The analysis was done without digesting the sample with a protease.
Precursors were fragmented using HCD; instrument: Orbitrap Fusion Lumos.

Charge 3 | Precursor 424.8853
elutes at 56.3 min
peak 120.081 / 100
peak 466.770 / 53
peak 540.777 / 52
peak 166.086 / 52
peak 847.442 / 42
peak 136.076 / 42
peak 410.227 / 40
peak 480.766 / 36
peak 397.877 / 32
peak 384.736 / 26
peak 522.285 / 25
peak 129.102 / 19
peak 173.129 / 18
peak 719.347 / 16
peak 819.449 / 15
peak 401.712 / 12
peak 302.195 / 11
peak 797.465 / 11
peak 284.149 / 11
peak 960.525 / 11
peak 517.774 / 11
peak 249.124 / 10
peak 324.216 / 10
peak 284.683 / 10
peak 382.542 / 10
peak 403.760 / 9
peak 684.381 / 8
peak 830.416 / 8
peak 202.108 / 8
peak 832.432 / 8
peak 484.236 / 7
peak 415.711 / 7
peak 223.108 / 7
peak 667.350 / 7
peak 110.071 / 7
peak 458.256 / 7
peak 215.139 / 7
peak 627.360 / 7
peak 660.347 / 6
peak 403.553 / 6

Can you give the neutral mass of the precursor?
Applying (m/z − 1.00728) × 3 yields 1271.634 Da.

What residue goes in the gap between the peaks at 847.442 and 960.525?
With a residue mass of 113.084, leucine or isoleucine (L/I) matches the gap of 113.083.

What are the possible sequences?
KLRNDGYLM[Oxidation]F [0.99]

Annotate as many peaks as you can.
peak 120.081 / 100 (F immonium)
peak 466.770 / 53 (unknown)
peak 540.777 / 52 (unknown)
peak 166.086 / 52 (y1)
peak 847.442 / 42 (b7)
peak 136.076 / 42 (Y immonium)
peak 410.227 / 40 (unknown)
peak 480.766 / 36 (b8^2+)
peak 397.877 / 32 (unknown)
peak 384.736 / 26 (unknown)
peak 522.285 / 25 (unknown)
peak 129.102 / 19 (unknown)
peak 173.129 / 18 (unknown)
peak 719.347 / 16 (unknown)
peak 819.449 / 15 (a7)
peak 401.712 / 12 (unknown)
peak 302.195 / 11 (unknown)
peak 797.465 / 11 (unknown)
peak 284.149 / 11 (unknown)
peak 960.525 / 11 (b8)
peak 517.774 / 11 (unknown)
peak 249.124 / 10 (y2-CH4SO)
peak 324.216 / 10 (unknown)
peak 284.683 / 10 (unknown)
peak 382.542 / 10 (unknown)
peak 403.760 / 9 (unknown)
peak 684.381 / 8 (b6)
peak 830.416 / 8 (b7-NH3)
peak 202.108 / 8 (unknown)
peak 832.432 / 8 (unknown)
peak 484.236 / 7 (unknown)
peak 415.711 / 7 (b7-NH3^2+)
peak 223.108 / 7 (unknown)
peak 667.350 / 7 (b6-NH3)
peak 110.071 / 7 (unknown)
peak 458.256 / 7 (unknown)
peak 215.139 / 7 (unknown)
peak 627.360 / 7 (b5)
peak 660.347 / 6 (unknown)
peak 403.553 / 6 (prec-CH4SO^3+)

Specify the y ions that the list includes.
y1.

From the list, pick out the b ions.
b5, b6, b7 and b8.

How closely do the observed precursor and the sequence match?
Calculated m/z: 424.8850; error: +0.6 ppm.

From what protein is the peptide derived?
Glutathione S-transferase A1 (GSTA1, P08263), residues 43 to 52; number of other genes with the same peptide: 1.